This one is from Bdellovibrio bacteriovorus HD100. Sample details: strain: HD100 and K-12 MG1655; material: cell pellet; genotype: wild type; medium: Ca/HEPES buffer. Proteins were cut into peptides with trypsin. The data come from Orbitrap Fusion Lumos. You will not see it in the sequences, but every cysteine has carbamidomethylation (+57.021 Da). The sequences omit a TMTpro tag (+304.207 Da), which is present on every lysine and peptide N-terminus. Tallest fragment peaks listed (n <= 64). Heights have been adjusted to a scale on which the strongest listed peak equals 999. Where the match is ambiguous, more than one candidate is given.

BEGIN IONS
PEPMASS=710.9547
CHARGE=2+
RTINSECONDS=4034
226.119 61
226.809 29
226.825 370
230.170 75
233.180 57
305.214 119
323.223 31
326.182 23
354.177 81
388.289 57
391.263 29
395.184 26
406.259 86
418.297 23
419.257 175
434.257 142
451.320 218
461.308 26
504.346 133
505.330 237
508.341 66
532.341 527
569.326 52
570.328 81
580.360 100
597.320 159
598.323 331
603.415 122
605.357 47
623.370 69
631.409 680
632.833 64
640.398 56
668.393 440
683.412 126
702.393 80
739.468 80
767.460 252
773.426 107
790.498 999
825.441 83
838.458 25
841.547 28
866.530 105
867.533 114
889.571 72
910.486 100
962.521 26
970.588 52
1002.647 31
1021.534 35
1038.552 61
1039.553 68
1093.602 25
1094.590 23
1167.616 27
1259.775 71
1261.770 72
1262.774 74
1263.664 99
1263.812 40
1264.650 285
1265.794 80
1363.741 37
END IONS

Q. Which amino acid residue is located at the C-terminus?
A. K, that is, lysine.

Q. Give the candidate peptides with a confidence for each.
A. NLVPLEK
P(correct): 95%

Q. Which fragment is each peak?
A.
305.214  cleaved tag
391.263  a1
419.257  b1
451.320  y1
504.346  a2
532.341  b2
580.360  y2
603.415  a3
631.409  b3
790.498  y4
841.547  b5
889.571  y5
970.588  b6
1002.647  y6
Looks chimeric with: TVYVVPQQHAWIVER [z=3] - b2 505.330, b3 668.393, y5 702.393, b4 767.460, y6 773.426, b5 866.530, y7 910.486, y8 1038.552, y10 1263.664